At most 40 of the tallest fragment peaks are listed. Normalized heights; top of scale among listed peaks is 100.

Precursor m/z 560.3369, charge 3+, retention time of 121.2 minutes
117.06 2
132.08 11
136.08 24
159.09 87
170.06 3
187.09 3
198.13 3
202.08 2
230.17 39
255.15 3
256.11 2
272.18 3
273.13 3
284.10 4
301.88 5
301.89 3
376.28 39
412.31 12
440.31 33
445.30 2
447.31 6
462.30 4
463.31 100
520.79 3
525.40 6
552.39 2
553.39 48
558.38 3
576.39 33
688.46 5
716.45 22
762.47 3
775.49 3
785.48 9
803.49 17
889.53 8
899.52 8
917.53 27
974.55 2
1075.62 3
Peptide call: [TMT6plex]-PILYSNWLSK[TMT6plex] (0.99)
Modifications: a TMT 6/10/11-plex tag on the N-terminus and a TMT 6/10/11-plex tag on K10
Molecular formula: C75[13C]8H129N15[15N]2O19
Calculated mass: 1677.9860 Da
Intensity explained: 89%
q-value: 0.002
From protein: Cytoplasmic dynein 1 heavy chain 1 (Dync1h1, Q9JHU4)
Position in protein: 2868-2877
Taxon: Mus musculus
Observed mass: 1677.989 Da
Residues the ladder does not order: P1-I2
Identified fragments: y2 (463.31) | Imm-W (159.09) | b3 (553.39) | y1 (376.28) | tag ion (230.17) | y3 (576.39) | b2 (440.31) | b6 (917.53) | Imm-Y (136.08) | b4 (716.45) | b5 (803.49) | a2 (412.31) | b5-H2O (785.48) | b6-H2O (899.52) | a6 (889.53) | a3 (525.40) | a4 (688.46) | y4 (762.47) | a5 (775.49) | y3-H2O (558.38) | internal-SN (202.08) | y2-H2O (445.30)

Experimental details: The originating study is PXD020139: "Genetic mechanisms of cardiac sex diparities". The biological source of the sample is Mus musculus. Digestion enzyme: trypsin. Instrument and fragmentation method: Q Exactive HF, HCD.